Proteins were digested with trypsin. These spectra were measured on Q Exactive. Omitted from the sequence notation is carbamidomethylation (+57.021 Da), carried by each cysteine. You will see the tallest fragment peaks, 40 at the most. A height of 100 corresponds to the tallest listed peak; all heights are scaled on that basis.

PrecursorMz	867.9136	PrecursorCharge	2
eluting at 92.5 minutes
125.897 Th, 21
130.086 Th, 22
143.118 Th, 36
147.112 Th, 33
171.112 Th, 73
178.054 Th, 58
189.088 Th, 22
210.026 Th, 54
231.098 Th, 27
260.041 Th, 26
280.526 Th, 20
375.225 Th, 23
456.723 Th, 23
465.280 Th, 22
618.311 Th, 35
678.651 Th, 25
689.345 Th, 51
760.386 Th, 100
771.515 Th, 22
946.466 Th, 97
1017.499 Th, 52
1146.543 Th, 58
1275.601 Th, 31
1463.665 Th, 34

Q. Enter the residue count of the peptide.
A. Residue count: 16.

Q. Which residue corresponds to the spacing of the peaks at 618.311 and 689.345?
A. A difference of 71.034 is observed; it matches alanine (A), residue mass 71.037.

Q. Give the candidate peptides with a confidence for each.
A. VATSTEEAWAANEVEK [very strong, 99%]

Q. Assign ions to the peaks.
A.
130.09 y1-NH3+
143.12 a2+
147.11 y1+
171.11 b2+
189.09 internal TS
231.10 internal TE
375.23 y3+
618.31 y5+
689.35 y6+
760.39 y7+
946.47 y8+
1017.50 y9+
1146.54 y10+
1275.60 y11+
1463.67 y13+

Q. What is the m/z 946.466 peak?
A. m/z 946.466, ion y8+, the last 8 residues (WAANEVEK), charge 1+.